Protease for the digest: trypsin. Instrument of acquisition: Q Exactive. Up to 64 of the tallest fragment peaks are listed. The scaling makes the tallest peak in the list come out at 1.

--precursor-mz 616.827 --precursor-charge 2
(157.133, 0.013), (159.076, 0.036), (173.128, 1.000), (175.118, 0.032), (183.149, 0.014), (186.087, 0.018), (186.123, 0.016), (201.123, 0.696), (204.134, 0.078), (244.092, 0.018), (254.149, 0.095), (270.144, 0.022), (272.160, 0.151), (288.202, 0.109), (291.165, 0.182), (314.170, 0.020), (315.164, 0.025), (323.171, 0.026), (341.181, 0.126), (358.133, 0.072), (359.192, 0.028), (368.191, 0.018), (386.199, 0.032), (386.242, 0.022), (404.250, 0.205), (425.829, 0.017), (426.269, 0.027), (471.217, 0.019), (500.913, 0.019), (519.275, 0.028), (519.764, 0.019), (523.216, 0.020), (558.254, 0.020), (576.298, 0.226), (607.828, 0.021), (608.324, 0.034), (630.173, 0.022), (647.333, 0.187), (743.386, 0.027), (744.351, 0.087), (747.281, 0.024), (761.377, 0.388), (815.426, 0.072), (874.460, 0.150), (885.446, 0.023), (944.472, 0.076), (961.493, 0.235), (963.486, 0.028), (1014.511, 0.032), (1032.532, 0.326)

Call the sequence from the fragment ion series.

Taking the precursor at m/z 616.827 with its charge of 2+, we get a neutral mass of 1231.639 Da.

y series, read from the C-terminus, beginning at water plus a proton (19.018):
y2 204.134: +185.116 = a mass that would fit G + K
y3 291.165: +87.031 = S
y4 404.250: +113.085 = L/I
y5 519.275: +115.025 = D
y6 576.298: +57.023 = G
y7 647.333: +71.035 = A
y8 761.377: +114.044 = N
y9 874.460: +113.083 = L/I
y10 961.493: +87.033 = S
y11 1032.532: +71.039 = A
From the last y ion to the intact peptide (MH+): 200.11 = a mass that would fit L/I + S, or T + V

b ions in order from the N-terminus, measured from a proton (1.007):
b2 201.123: +200.116 = a mass that would fit L/I + S, or T + V
b3 272.160: +71.037 = A
b4 359.192: +87.032 = S

These singly charged ions give only part of the sequence: [200.116]ASLNAGDLS[185.116]. Read L as L or I.

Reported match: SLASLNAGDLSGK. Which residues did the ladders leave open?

200.116: SL, 200.116 by calculation
185.116: GK, 185.116 by calculation
The peptide's calculated mass is 1231.641 Da.

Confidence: high, 99%
Labelled peaks: 159.076 [internal AS] | 173.128 [a2] | 186.087 [internal NA] | 186.123 [y2-18] | 201.123 [b2] | 204.134 [y2] | 244.092 [internal AGD] | 254.149 [b3-18] | 272.160 [b3] | 291.165 [y3] | 315.164 [y7-18^2] | 341.181 [b4-18] | 358.133 [internal NAGD] | 359.192 [b4] | 386.242 [y4-18] | 404.250 [y4] | 519.275 [y5] | 576.298 [y6] | 647.333 [y7] | 744.351 [y8-17] | 761.377 [y8] | 874.460 [y9] | 944.472 [y10-17] | 961.493 [y10] | 1014.511 [y11-18] | 1032.532 [y11]